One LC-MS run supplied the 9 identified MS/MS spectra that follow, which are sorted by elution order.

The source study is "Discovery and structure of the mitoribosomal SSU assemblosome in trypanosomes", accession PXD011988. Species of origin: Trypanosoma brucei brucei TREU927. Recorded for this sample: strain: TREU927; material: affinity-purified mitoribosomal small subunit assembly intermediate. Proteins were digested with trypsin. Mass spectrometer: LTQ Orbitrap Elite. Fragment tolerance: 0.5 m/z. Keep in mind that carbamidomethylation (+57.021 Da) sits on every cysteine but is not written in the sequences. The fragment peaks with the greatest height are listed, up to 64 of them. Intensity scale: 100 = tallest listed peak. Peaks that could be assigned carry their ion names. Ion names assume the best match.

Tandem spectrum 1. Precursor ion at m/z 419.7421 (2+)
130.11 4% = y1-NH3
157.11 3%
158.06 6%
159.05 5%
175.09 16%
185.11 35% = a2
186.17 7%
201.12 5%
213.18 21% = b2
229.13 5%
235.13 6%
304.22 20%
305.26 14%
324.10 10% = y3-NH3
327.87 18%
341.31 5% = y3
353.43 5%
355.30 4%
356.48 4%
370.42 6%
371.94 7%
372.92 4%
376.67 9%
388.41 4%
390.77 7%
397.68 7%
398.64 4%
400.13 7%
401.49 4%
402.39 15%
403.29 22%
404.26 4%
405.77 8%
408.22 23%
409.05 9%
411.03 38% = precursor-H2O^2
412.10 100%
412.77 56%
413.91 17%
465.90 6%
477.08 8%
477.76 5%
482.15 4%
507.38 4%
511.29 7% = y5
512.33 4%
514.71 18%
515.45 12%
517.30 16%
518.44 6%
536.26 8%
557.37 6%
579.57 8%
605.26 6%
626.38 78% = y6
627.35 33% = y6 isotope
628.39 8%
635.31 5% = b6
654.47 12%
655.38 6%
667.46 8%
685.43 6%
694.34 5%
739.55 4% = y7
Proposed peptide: VIDGLHGK
Confidence: good, 95%

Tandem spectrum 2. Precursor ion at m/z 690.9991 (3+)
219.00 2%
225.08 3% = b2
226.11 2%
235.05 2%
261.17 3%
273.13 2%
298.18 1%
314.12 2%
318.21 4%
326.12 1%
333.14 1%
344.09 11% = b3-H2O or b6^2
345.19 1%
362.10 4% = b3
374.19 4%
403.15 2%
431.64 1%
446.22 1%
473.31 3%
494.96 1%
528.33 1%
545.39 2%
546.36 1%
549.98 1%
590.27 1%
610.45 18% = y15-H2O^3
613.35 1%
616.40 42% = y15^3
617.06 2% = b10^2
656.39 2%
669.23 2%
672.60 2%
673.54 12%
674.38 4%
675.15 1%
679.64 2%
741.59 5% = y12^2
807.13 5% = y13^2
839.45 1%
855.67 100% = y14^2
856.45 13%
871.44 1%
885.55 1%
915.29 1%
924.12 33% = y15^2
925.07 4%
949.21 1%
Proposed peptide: SHHPMPQFNRPEVAMHR
Confidence: firm, 99%

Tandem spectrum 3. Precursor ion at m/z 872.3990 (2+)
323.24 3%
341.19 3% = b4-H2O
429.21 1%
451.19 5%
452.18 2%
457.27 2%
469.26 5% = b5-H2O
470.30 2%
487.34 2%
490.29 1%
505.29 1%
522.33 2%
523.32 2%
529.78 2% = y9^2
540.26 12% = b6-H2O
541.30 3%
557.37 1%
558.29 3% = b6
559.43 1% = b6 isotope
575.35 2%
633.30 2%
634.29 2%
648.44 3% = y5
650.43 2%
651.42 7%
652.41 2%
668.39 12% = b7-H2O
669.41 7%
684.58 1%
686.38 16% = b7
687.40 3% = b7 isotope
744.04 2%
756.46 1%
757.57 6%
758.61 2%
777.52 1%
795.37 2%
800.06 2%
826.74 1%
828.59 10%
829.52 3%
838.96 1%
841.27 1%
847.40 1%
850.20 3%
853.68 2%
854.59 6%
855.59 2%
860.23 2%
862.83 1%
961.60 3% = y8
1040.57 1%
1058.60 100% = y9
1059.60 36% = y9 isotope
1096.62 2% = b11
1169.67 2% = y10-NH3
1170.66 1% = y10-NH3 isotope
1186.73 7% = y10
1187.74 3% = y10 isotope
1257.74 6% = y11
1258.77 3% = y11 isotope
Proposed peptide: EGATQAQPPSESAWER
Confidence: firm, 99%

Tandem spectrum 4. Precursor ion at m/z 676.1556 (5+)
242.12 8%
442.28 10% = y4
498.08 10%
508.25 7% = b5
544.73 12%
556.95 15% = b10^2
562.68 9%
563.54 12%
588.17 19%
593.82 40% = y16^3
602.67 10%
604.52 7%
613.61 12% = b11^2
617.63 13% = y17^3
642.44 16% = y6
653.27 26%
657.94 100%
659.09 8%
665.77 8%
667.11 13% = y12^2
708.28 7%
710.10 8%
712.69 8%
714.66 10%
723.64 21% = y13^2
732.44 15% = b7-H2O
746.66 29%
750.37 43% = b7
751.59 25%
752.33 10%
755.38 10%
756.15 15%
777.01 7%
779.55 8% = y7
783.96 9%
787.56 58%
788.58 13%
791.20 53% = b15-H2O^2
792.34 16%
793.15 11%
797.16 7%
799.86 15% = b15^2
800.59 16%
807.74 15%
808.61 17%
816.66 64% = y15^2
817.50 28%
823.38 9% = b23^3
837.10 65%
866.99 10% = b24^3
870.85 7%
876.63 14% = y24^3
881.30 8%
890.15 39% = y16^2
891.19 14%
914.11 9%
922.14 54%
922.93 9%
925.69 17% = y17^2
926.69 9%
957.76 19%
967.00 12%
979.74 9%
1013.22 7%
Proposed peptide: HGTVILEPHQLQSSAFGELEHGVMHTVPVVK
Confidence: firm, 99%

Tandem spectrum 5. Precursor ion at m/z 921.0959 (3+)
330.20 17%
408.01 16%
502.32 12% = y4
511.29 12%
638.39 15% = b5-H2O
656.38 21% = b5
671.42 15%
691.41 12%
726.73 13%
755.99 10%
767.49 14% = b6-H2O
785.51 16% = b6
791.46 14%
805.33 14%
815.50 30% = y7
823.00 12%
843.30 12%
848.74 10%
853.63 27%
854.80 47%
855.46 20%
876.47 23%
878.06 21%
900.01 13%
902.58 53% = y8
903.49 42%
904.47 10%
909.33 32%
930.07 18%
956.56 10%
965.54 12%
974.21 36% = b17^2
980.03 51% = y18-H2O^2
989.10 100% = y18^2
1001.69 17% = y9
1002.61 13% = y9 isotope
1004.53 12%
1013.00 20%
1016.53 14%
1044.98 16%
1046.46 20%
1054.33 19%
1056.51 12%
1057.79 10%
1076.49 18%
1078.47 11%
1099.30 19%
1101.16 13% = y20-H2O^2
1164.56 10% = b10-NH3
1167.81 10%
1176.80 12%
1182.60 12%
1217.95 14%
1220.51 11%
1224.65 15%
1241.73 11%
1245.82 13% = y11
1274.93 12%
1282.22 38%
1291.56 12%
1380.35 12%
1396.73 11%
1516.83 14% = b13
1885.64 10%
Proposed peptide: ELWNLEPDSPDGYIMVSPTDPETR
Confidence: good, 90%

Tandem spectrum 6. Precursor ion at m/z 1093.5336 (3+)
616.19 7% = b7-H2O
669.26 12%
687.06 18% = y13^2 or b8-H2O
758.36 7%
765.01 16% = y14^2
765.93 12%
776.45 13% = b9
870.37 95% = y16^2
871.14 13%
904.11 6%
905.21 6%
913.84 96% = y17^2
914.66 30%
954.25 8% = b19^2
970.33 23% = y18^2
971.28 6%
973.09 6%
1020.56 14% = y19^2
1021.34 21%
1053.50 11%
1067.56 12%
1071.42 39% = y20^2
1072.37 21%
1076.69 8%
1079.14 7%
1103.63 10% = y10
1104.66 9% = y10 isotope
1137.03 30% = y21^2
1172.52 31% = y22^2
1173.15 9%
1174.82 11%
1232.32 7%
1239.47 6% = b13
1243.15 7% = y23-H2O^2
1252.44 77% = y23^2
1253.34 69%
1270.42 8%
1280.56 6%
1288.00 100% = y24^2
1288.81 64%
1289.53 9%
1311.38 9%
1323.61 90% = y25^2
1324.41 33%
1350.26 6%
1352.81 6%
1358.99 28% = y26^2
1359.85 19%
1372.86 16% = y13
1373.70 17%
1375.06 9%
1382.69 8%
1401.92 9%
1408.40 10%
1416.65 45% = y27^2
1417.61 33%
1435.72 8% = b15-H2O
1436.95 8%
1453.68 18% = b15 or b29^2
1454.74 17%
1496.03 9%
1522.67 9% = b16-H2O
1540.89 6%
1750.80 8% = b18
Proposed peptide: SSDSADAAACAMTTLSPIRPGDMCAVAVVLLK
Confidence: good, 90%

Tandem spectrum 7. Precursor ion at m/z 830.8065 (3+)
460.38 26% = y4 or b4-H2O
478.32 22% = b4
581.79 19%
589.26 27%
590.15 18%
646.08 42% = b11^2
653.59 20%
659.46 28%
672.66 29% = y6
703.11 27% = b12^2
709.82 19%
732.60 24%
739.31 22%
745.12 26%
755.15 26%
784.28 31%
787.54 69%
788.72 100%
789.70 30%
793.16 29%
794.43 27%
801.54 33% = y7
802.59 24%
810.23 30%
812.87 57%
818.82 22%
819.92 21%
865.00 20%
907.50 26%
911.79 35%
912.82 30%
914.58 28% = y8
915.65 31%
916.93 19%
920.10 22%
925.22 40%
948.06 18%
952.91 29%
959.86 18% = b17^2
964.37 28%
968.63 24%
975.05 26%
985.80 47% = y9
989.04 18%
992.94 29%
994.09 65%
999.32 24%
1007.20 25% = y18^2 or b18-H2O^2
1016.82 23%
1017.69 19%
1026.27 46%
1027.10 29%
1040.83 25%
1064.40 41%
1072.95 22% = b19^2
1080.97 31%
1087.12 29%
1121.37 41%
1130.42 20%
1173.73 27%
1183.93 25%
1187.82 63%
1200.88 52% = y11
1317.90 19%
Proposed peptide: LQHVPM[+15.9949]DVQLLNTALEVLLLSK
Confidence: firm, 99%

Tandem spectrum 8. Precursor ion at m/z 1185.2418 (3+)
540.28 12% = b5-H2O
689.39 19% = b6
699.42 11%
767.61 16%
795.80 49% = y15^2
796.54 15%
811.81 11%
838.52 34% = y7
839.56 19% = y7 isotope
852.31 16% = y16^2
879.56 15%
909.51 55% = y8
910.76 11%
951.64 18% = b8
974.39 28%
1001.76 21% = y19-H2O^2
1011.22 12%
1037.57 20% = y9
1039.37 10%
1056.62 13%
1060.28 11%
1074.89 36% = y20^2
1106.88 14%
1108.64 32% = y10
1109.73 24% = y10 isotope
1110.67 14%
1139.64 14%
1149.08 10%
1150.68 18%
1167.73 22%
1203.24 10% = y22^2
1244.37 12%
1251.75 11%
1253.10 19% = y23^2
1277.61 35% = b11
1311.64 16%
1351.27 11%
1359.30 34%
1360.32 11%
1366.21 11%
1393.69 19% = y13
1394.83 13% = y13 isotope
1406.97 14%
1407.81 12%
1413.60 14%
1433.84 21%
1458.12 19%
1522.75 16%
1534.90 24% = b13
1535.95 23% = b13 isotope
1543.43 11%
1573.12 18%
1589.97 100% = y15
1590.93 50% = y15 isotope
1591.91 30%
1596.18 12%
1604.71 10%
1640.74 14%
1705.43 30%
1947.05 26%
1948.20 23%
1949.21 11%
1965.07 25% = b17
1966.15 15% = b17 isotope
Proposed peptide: LSEDIMFDVVQEQSETIPVDVAAQAACLFAEK
Confidence: firm, 99%

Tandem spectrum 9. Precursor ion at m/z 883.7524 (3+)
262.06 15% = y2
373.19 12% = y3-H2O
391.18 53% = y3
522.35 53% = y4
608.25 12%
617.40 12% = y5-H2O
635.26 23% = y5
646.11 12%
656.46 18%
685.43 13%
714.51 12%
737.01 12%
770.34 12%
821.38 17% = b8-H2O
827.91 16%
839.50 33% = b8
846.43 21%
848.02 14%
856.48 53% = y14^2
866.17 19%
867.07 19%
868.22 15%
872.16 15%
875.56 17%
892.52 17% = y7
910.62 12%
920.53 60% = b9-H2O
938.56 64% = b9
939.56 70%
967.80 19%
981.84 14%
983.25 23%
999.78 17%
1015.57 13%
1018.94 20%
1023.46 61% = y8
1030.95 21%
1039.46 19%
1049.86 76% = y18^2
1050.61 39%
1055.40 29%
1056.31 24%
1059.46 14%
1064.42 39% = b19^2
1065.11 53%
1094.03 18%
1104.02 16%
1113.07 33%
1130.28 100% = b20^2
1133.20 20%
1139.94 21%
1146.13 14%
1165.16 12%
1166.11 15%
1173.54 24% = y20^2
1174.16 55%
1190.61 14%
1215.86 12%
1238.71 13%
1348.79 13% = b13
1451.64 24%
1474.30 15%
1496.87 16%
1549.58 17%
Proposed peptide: GFVTFTDAVPLAEFMMEQLMESR
Confidence: firm, 99%